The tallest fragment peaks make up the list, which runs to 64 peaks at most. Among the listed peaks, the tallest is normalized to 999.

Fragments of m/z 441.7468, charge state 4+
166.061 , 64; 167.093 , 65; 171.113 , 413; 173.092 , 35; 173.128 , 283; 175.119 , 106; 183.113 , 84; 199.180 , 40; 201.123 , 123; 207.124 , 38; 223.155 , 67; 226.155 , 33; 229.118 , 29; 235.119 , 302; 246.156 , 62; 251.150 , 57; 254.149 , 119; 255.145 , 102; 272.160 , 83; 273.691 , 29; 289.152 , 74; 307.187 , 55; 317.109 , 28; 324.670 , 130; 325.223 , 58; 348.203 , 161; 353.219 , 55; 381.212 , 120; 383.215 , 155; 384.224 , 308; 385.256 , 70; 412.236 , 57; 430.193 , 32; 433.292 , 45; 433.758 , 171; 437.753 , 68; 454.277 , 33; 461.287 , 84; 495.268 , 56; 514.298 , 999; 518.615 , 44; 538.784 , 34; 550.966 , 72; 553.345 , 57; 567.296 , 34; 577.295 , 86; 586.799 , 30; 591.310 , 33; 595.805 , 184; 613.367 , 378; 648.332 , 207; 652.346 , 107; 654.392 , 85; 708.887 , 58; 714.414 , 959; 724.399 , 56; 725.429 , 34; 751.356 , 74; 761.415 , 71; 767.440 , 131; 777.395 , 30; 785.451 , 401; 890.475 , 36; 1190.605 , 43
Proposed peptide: LPHIIGGSDLIAH(+57.02)HAR
Assignment confidence: probable
Calculated mass: 1762.9591 Da
Precursor error: -0.6 ppm
Protein match: Nibrin (NBN, O60934)
Species: Homo sapiens
Neutral mass: 1762.958 Da
Order not shown by the fragments: none
Marked peaks:
y1+: 175.119
y2+: 246.156
y4++: 289.152
int GGSD: 317.109
y5++: 324.670
b3+: 348.203
y6++: 381.212
y3+: 383.215
a4+: 433.292
y7++: 437.753
b4+: 461.287
y8++: 495.268
y14+++: 518.615
y9++: 538.784
y15+++: 550.966
y10++: 567.296
y4+: 577.295
y11-H2O++: 586.799
y11++: 595.805
y5+: 648.332
y12++: 652.346
y13++: 708.887
y6+: 761.415
b9+: 890.475
y11+: 1190.605

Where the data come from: The material is from Homo sapiens. Recorded for this sample: material: purified recombinant MRN complex with ATM and DNA; strain: Expi293F (expression host); treatment: BS3 crosslinking with 80 bp dsDNA, ATP and ATM; extract: in-gel trypsin digest. Digested with trypsin. The instrument was Orbitrap Exploris 480. Where isotope peaks gave a fragment's charge, it was converted to its singly charged m/z.